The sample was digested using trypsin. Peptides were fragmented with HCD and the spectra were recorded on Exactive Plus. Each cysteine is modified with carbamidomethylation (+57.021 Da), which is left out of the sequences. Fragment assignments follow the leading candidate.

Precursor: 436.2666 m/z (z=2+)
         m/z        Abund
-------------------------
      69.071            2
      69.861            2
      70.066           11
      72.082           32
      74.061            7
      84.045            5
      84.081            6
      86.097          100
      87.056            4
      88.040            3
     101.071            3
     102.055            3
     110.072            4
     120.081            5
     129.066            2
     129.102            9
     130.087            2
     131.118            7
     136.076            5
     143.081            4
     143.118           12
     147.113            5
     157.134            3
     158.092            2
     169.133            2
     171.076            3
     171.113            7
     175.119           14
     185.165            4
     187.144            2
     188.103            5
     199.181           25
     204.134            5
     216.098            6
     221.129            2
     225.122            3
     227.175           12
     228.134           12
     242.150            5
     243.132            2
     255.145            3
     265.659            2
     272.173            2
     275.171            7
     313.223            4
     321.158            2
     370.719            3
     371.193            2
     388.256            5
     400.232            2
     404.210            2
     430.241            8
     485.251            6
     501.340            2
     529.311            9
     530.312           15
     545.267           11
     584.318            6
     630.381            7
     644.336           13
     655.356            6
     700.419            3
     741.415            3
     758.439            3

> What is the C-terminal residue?
K, lysine.

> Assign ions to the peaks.
86.10 imm L/I, 129.10 y1-H2O, 630.38 y6, 275.17 y3, 84.08 imm K-NH3, 84.05 imm E-H2O, 147.11 y1, 242.15 b2, 388.26 y4, 204.13 y2, 102.06 imm E, 101.07 imm Q, 370.72 y7-H2O^2, 225.12 b2-NH3, 758.44 y7, 741.42 y7-NH3, 130.09 y1-NH3, 501.34 y5, 371.19 b3

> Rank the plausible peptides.
  IQEILAGK (secure, 99%)

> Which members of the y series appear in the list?
y1, y2, y3, y4, y5, y6 and y7.

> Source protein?
2-hydroxyglutaryl-CoA dehydratase, D-component (Moth_1418, Q2RIK8), residues 70 to 77 (shared; other genes: 1).

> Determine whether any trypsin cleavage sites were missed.
None present.

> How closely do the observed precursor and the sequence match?
With a calculated m/z of 436.2660, the error comes to +1.4 ppm.